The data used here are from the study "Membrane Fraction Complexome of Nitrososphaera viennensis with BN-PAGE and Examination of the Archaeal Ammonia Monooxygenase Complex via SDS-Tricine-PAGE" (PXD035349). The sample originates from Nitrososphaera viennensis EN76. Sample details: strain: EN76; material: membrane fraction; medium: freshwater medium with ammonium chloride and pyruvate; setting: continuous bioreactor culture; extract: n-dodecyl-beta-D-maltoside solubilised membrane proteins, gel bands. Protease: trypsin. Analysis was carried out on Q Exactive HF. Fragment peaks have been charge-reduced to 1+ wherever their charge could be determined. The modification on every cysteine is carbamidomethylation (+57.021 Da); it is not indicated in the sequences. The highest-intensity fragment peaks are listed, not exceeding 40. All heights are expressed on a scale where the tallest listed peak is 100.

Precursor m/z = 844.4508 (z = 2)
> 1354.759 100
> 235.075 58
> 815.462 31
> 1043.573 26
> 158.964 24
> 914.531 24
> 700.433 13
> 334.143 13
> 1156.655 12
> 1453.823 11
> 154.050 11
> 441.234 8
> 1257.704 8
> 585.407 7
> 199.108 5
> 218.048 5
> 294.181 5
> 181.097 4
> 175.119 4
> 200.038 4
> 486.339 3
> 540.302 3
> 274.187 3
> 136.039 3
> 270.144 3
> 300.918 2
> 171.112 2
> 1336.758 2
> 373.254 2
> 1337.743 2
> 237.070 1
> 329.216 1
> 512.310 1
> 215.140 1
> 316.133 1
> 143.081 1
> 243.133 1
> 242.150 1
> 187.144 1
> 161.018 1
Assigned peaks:
y1 +R 175.119
y2 +V 274.187
y3 +V 373.254
y4 +L 486.339
y5 +V 585.407
y6 +D 700.433
y7 +N(deam) 815.462
y8 +V 914.531
y9 +E 1043.573
y10 +L 1156.655
y11 +T 1257.704
y12 +P 1354.759
y13 +V 1453.823
b2 +SM(ox) 235.075
b3 +V 334.143
b3-64 270.144
b3-18 316.133
int. PT-28 171.112
int. PT-18 181.097
int. TL-28 187.144
int. PT 199.108
int. TL 215.140
int. LE 243.133
int. PTLE 441.234
int. PTLEV 540.302
Best hit: SM(ox)VPTLEVN(deam)DVLVVR
Conf.: 0.99
Other contenders: -
Elemental formula: C73H126N18O25S | Monoisotopic mass: 1686.8862 Da | Precursor mass error: +0.5 ppm | Intensity explained: 84% | Bonds covered: 13 of 14 | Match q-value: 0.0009 | Order taken from the database: S1-M2